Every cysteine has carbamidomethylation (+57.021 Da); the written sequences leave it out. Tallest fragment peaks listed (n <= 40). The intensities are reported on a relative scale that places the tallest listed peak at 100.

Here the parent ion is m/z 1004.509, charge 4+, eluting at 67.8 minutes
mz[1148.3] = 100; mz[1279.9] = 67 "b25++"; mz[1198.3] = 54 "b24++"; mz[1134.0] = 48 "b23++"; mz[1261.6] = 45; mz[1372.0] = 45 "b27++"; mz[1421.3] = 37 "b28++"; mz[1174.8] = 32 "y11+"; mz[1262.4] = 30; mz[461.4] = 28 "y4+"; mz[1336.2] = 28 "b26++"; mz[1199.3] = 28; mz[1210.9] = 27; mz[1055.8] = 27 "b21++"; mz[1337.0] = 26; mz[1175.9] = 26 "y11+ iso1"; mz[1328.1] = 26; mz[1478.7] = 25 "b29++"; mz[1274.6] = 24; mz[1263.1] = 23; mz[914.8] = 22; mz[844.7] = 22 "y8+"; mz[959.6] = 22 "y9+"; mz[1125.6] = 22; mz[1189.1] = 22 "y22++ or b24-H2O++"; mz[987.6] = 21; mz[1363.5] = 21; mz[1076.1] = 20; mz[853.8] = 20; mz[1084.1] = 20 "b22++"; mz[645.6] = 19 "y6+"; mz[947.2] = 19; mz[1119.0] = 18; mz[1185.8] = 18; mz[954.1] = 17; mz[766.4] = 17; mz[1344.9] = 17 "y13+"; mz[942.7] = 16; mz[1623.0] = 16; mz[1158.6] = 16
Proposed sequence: VIGVGGGGNNAVNRMIEN(+0.98)EVQGVEYIAVNTDAQALNLSK
Estimated confidence: very low
Alternative assignments: VIGVGGGGNNAVNRMIENEVQ(+0.98)GVEYIAVNTDAQALNLSK (very low); VIGVGGGGNNAVN(+0.98)RMIENEVQGVEYIAVNTDAQALNLSK (very low); VIGVGGGGNNAVNR(+0.98)MIENEVQGVEYIAVNTDAQALNLSK (very low)

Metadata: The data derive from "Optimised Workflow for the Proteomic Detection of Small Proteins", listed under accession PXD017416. organism=Bacillus subtilis subsp. subtilis str. 168. Recorded for this sample: strain: 168 trp+; material: cells (intracellular proteins); extract: Lys-C digest; method: LTQ Orbitrap Elite, CID. The spectra were recorded with CID fragmentation. Fragment tolerance: 0.5 m/z.